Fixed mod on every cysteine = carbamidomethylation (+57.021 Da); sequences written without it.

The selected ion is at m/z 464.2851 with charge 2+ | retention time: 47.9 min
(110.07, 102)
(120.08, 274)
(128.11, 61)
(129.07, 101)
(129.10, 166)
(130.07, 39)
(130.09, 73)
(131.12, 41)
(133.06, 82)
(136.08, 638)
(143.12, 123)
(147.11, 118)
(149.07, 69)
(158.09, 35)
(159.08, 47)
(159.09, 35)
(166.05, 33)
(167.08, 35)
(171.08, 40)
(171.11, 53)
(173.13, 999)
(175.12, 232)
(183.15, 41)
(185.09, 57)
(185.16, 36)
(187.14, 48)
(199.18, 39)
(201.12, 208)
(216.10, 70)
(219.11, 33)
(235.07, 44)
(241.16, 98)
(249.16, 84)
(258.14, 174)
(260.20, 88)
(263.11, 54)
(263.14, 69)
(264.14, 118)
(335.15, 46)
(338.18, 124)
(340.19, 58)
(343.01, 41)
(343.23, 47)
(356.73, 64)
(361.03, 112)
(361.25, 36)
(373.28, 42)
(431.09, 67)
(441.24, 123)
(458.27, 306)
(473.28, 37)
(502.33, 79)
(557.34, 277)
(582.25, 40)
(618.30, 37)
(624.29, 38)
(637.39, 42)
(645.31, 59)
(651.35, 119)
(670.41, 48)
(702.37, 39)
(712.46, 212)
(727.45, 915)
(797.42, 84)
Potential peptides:
1) SIGIVPSVR 0.99
Modified residues: none
Molecular formula: C41H74N12O12
Matched intensity: 46%
Cleavages seen: 5 of 8
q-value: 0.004
Neutral mass: 926.556 Da
Stretches of unproven order: S1-I2, P6-V8
Ion assignments:
(110.07, 102) [unassigned]
(120.08, 274) [unassigned]
(128.11, 61) [unassigned]
(129.07, 101) [unassigned]
(129.10, 166) [unassigned]
(130.07, 39) [unassigned]
(130.09, 73) [unassigned]
(131.12, 41) [unassigned]
(133.06, 82) [unassigned]
(136.08, 638) [unassigned]
(143.12, 123) [internal IG-28]
(147.11, 118) [unassigned]
(149.07, 69) [unassigned]
(158.09, 35) [y1-17]
(159.08, 47) [unassigned]
(159.09, 35) [unassigned]
(166.05, 33) [unassigned]
(167.08, 35) [internal PS-18]
(171.08, 40) [unassigned]
(171.11, 53) [internal IG]
(173.13, 999) [a2]
(175.12, 232) [y1]
(183.15, 41) [unassigned]
(185.09, 57) [internal PS]
(185.16, 36) [unassigned]
(187.14, 48) [unassigned]
(199.18, 39) [unassigned]
(201.12, 208) [b2]
(216.10, 70) [unassigned]
(219.11, 33) [unassigned]
(235.07, 44) [unassigned]
(241.16, 98) [unassigned]
(249.16, 84) [unassigned]
(258.14, 174) [b3]
(260.20, 88) [unassigned]
(263.11, 54) [unassigned]
(263.14, 69) [unassigned]
(264.14, 118) [unassigned]
(335.15, 46) [unassigned]
(338.18, 124) [unassigned]
(340.19, 58) [unassigned]
(343.01, 41) [unassigned]
(343.23, 47) [unassigned]
(356.73, 64) [unassigned]
(361.03, 112) [unassigned]
(361.25, 36) [unassigned]
(373.28, 42) [unassigned]
(431.09, 67) [unassigned]
(441.24, 123) [y4-17]
(458.27, 306) [y4]
(473.28, 37) [unassigned]
(502.33, 79) [unassigned]
(557.34, 277) [y5]
(582.25, 40) [unassigned]
(618.30, 37) [unassigned]
(624.29, 38) [unassigned]
(637.39, 42) [unassigned]
(645.31, 59) [unassigned]
(651.35, 119) [unassigned]
(670.41, 48) [unassigned]
(702.37, 39) [unassigned]
(712.46, 212) [unassigned]
(727.45, 915) [y7]
(797.42, 84) [unassigned]

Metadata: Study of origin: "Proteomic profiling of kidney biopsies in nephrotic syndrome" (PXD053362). This one is from Homo sapiens. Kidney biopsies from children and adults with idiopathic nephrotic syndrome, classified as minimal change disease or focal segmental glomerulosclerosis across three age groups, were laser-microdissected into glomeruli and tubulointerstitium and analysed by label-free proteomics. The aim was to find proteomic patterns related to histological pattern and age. The protein sample was treated with trypsin for digestion. MS2 spectra: HCD, acquired on Orbitrap Exploris 480.